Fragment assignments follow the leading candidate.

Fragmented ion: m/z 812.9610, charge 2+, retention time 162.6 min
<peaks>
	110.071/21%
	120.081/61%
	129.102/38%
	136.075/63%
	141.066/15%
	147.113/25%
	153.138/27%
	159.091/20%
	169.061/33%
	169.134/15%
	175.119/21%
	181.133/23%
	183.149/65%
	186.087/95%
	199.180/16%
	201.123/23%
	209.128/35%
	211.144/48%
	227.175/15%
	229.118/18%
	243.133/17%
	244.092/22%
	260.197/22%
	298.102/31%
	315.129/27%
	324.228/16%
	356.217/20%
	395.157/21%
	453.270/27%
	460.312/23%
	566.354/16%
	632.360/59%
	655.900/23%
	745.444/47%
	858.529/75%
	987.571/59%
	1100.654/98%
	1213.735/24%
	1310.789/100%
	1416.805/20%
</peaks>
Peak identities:
129.102  y1-H2O
147.113  y1
169.061  b2-NH3
183.149  int(PI-CO)
186.087  b2
199.180  int(IL-CO)
201.123  int(SL)
211.144  int(PI)
227.175  int(IL)
243.133  int(LE)
244.092  int(NE)
260.197  y2
298.102  b3-NH3
315.129  b3
324.228  int(PIL)
356.217  int(ILE)
395.157  b4-NH3
453.270  int(EPIL)
460.312  y4
566.354  int(PILEL)
632.360  y6
655.900  y12^2
745.444  y7
858.529  y8
987.571  y9
1100.654  y10
1213.735  y11
1310.789  y12
Top hit: ANEPILELLGDSLLK
Estimated probability: 0.99
Mods: none
Mass error: -0.5 ppm
Share of listed intensity explained: 76%
Cleavages seen: 11 of 14
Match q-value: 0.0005
Observed mass: 1623.907 Da

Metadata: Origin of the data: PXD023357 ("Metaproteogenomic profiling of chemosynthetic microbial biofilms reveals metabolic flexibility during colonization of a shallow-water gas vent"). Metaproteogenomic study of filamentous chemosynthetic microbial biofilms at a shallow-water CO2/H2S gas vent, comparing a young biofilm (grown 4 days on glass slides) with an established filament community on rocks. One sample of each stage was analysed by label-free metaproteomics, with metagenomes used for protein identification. Sample conditions: organism: microbial mat metagenome (Epsilon- and Gammaproteobacteria); material: filamentous microbial biofilm; setting: shallow-water marine gas vent, about 3 m depth; extract: total protein, Laemmli buffer and urea, in-gel trypsin digest; method: label-free nanoLC-MS/MS, C18, Q Exactive HF, data-dependent acquisition. Peptides were produced with trypsin as the protease.